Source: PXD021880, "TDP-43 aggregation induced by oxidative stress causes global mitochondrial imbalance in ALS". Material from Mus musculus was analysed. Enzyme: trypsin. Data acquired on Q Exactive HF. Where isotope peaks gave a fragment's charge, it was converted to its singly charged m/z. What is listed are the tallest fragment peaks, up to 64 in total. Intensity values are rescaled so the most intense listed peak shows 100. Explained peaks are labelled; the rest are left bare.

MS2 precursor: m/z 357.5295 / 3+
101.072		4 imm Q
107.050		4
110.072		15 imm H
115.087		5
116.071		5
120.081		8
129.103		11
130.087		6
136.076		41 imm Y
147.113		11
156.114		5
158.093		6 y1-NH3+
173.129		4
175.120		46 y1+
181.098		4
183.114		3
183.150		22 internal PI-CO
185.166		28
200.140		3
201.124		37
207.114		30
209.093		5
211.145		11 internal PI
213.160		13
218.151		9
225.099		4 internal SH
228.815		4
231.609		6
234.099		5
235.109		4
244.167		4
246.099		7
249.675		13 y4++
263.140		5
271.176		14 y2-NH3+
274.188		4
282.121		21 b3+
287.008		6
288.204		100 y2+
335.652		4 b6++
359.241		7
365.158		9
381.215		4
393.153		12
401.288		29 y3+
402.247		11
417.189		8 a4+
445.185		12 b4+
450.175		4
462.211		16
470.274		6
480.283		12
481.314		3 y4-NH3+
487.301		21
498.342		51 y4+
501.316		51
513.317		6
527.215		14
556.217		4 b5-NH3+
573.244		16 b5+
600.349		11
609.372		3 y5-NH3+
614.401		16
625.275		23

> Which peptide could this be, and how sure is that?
{"GSHYQPILR": "very high"}